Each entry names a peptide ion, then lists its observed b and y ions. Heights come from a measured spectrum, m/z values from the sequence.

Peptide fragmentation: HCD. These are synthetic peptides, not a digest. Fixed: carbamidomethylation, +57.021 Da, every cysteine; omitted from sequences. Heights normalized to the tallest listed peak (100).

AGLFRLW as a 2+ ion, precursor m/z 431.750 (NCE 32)
[621.3508,100] y4
[791.4563,48] y6
[734.4348,23] y5
[474.2823,21] y3
[205.0972,11] y1
[545.3195,8] b5
[129.0659,7] b2
[318.1812,5] y2
[242.1499,3] b3
[658.4035,2] b6

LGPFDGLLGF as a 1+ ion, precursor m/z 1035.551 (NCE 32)
[530.2609,100] b5
[700.3665,76] b7
[587.2824,58] b6
[865.4454,25] y8
[813.4505,20] b8
[268.1656,12] b3
[336.1918,12] y3
[171.1128,7] b2
[870.4720,6] b9
[223.1077,5] y2
[922.4669,5] y9
[166.0863,4] y1
[506.2973,2] y5

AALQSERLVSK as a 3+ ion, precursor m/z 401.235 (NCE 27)
[530.3115,100] y9^2
[473.7694,52] y8^2
[565.8300,50] y10^2
[818.4730,27] y7
[409.7402,23] y7^2
[143.0815,20] b2
[234.1448,18] y2
[147.1128,7] y1
[946.5316,7] y8
[602.3984,3] y5
[731.4410,3] y6
[256.1656,2] b3
[333.2133,2] y3

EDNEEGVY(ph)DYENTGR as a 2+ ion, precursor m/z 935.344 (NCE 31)
[1253.4834,100] y10
[1097.3936,94] y8
[739.3369,37] y6
[854.3639,28] y7
[447.2310,22] y4
[576.2736,20] y5
[1196.4619,17] y9
[359.1198,12] b3
[333.1881,11] y3
[232.1404,10] y2
[245.0768,10] b2
[1382.5260,10] y11
[488.1623,7] b4
[175.1190,4] y1
[617.2050,2] b5

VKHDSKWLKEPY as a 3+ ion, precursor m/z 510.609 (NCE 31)
[279.1339,100] y2
[651.8275,52] y10^2
[182.0812,33] y1
[480.2565,22] b4
[348.1954,19] b6^2
[228.1707,18] b2
[525.7845,16] y8^2
[649.3555,13] y5
[536.2715,12] y4
[626.3458,12] b10^2
[441.2350,10] b7^2
[715.8750,10] y11^2
[835.4349,8] y6
[695.3835,7] b6
[408.1765,6] y3
[583.2980,6] y9^2
[418.2211,5] y6^2
[497.7771,4] b8^2
[567.2885,4] b5
[365.2296,3] b3
[482.2686,3] y7^2
[674.8723,3] b11^2
[1050.5619,2] y8
[994.5469,1] b8
[1165.5887,1] y9

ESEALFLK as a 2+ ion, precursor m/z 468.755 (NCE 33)
[407.2653,100] y3
[147.1128,77] y1
[260.1969,76] y2
[591.3865,65] y5
[520.3494,53] y4
[720.4291,31] y6
[217.0819,27] b2
[807.4611,11] y7
[260.6783,3] y4^2
[530.2457,2] b5
[404.2342,1] y7^2

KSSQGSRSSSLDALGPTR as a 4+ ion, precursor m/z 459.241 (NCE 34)
[430.2408,100] y4
[610.7969,77] b12^2
[646.3155,31] b13^2
[373.2194,29] y3
[496.7414,19] b10^2
[543.3250,16] y5
[175.1190,13] y1
[187.1133,13] y3^2
[553.2834,13] b11^2
[276.1666,9] y2
[215.6241,6] y4^2
[614.3621,5] y6
[216.1343,3] b2
[272.1661,3] y5^2
[453.2254,3] b9^2
[729.3890,3] y7
[1220.5865,2] b12

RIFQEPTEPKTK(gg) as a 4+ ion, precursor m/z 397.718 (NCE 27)
[545.3195,100] b4
[587.3511,98] y4
[417.2609,89] b3
[457.7507,59] y7^2
[270.1924,58] b2
[817.4414,28] y6
[674.3621,24] b5
[362.2034,18] y2
[716.3937,16] y5
[261.1557,8] y1
[273.1634,6] b4^2
[294.1792,6] y4^2
[490.2984,6] y3
[305.5029,5] y7^3
[501.2562,2] b8^2
[914.4942,2] y7
[337.6847,1] b5^2
[522.2720,1] y8^2

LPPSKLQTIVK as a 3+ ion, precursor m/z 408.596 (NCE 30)
[507.3213,100] y9^2
[147.1128,27] y1
[916.5826,27] y8
[555.8477,26] y10^2
[701.4556,24] y6
[829.5505,17] y7
[458.7949,16] y8^2
[246.1812,15] y2
[211.1441,12] b2
[588.3715,11] y5
[415.2789,10] y7^2
[460.3130,10] y4
[865.5142,5] b8
[1013.6354,5] y9
[433.2607,4] b8^2
[359.2653,3] y3

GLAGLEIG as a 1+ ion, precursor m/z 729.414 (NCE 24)
[654.3821,100] b7
[541.2980,85] b6
[412.2554,27] b5
[299.1714,12] b4
[559.3086,6] y6
[488.2715,4] y5
[318.1660,2] y3
[431.2500,2] y4
[189.1234,1] y2

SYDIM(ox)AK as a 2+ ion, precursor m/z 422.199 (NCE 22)
[593.2963,100] y5
[251.1026,19] b2
[478.2694,11] y4
[366.1296,6] b3
[378.6835,6] y6^2
[756.3597,6] y6
[365.1853,5] y3
[218.1499,1] y2

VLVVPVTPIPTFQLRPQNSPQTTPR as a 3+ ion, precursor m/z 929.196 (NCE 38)
[213.1598,100] b2
[312.2282,39] b3
[1188.1451,36] y21^2
[1039.5607,24] y18^2
[934.4923,20] y16^2
[1125.5647,15] y10
[272.1717,7] y2
[1090.0846,7] y19^2
[699.3784,6] y6
[175.1190,4] y1
[1139.6188,4] y20^2
[835.4421,3] y14^2
[991.0343,3] y17^2
[373.2194,2] y3
[411.2966,2] b4
[697.8786,2] y12^2
[761.9079,2] y13^2
[786.4105,2] y7
[885.9659,2] y15^2
[1237.6793,2] y22^2
[900.4534,1] y8
[1287.2135,1] y23^2